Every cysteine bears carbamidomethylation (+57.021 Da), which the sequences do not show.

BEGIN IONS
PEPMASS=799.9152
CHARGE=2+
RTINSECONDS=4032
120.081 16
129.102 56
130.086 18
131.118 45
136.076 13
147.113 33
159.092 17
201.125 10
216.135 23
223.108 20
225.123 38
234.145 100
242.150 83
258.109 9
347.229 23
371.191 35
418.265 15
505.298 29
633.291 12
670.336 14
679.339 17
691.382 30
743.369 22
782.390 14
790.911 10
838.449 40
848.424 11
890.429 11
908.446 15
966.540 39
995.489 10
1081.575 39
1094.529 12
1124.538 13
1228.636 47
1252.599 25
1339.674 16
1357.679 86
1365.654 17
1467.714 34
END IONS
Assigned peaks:
- y1, 147.113
- y2, 234.145
- y3, 347.229
- y4, 418.265
- y5, 505.298
- y6, 691.382
- y7, 838.449
- y8, 966.540
- y9, 1081.575
- y10, 1228.636
- y11, 1357.679
- y11(2+), 679.339
- y12(2+), 743.369
- b2, 242.150
- b3, 371.191
- b5, 633.291
- b7, 908.446
- b8, 1094.529
- b10, 1252.599
- y1-18, 129.102
- y1-17, 130.086
- y2-18, 216.135
- y11-18, 1339.674
- y11-18(2+), 670.336
- y12-18, 1467.714
- b2-17, 225.123
- precursor-18(2+), 790.911
- IS internal, 201.125
- QE internal, 258.109
- imm(F), 120.081
- imm(W), 159.092
Candidate peptides:
- LQEFDKFWSAISK, 99%
Modifications: none
Chemical formula: C76H111N17O21
Monoisotopic mass: 1597.8140 Da
Precursor mass error: +1.1 ppm
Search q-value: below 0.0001
Observed mass: 1597.816 Da

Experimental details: Source organism: Sordaria macrospora. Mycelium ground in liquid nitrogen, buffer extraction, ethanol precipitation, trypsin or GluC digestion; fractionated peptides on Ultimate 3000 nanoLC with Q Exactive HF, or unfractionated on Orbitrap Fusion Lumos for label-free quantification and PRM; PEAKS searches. Sample details: strain: R19027 (wild type); genotype: wild type; genome: PRJNA391581; material: mycelium; time: 7 days; medium: BMM liquid medium; method: trypsin digestion, pH 8. Digestion protease: trypsin.